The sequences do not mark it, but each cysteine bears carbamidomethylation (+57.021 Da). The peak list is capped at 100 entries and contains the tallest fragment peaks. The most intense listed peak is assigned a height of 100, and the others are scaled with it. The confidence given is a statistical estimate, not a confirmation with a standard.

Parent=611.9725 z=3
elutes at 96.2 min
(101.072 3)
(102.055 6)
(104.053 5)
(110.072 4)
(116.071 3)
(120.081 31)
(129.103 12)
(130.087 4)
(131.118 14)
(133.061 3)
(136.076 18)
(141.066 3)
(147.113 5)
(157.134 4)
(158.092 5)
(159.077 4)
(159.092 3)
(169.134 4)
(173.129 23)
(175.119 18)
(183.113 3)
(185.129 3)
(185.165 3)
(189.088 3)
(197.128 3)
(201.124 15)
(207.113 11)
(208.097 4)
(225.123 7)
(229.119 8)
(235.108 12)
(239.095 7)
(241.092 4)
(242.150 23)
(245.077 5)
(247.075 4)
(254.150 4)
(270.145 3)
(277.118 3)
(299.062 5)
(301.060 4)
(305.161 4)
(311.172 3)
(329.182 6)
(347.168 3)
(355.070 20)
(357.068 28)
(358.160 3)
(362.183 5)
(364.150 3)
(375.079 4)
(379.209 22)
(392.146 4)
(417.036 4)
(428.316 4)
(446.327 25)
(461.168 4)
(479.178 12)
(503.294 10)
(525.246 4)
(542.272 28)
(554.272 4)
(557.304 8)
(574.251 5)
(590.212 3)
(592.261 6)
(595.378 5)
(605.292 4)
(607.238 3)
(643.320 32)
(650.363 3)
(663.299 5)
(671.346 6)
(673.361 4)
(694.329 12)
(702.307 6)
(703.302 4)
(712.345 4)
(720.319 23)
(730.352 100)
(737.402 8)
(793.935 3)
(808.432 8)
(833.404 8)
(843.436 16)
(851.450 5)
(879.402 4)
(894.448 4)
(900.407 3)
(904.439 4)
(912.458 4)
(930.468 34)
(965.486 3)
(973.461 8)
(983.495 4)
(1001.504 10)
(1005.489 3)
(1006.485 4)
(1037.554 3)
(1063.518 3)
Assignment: LQSFEDLASISTYGFR
Estimated confidence: 99%
PTMs: none
Formula: C83H124N20O27
Calculated monoisotopic mass: 1832.8945 Da
Mass error: +0.6 ppm
Matched intensity: 64%
Bond coverage: 12 of 15
Source protein: DNA mismatch repair protein Mlh1 (MLH1, P40692)
Location: 85-100
Protein's organism: Homo sapiens
Measured neutral mass: 1832.896 Da
Order taken from the database: L1-Q2, F4-E5, G14-F15
Annotated peaks: 175.119 y(1)+; 379.209 y(3)+; 542.272 y(4)+; 643.320 y(5)+; 730.352 y(6)+; 843.436 y(7)+; 930.468 y(8)+; 1001.504 y(9)+; 242.150 b(2)+; 329.182 b(3)+; 605.292 b(5)+; 720.319 b(6)+; 833.404 b(7)+; 904.439 b(8)+; 158.092 y(1)-NH3+; 305.161 y(2)-NH3+; 362.183 y(3)-NH3+; 525.246 y(4)-NH3+; 712.345 y(6)-H2O+; 912.458 y(8)-H2O+; 983.495 y(9)-H2O+; 225.123 b(2)-NH3+; 311.172 b(3)-H2O+; 702.307 b(6)-H2O+; 973.461 b(9)-H2O+; 141.066 int AS-H2O; 157.134 int LA-CO; 159.077 int AS; 173.129 int SI-CO; 183.113 int SI-H2O; 185.129 int LA; 189.088 int ST; 201.124 int SI; 207.113 int SF-CO; 229.119 int DL; 235.108 int SF; 245.077 int ED; 277.118 int FE; 358.160 int EDL; 364.150 int SFE; 392.146 int FED; 479.178 int SFED; 101.072 Imm-Q; 102.055 Imm-E; 120.081 Imm-F; 136.076 Imm-Y

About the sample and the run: The specimen is from Homo sapiens. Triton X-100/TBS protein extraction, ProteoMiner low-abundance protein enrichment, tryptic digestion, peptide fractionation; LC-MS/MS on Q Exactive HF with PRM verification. Sample details: material: bladder tissue; method: LC-MS/MS, Q Exactive HF. Cleavage enzyme: trypsin. The spectra were recorded with HCD fragmentation.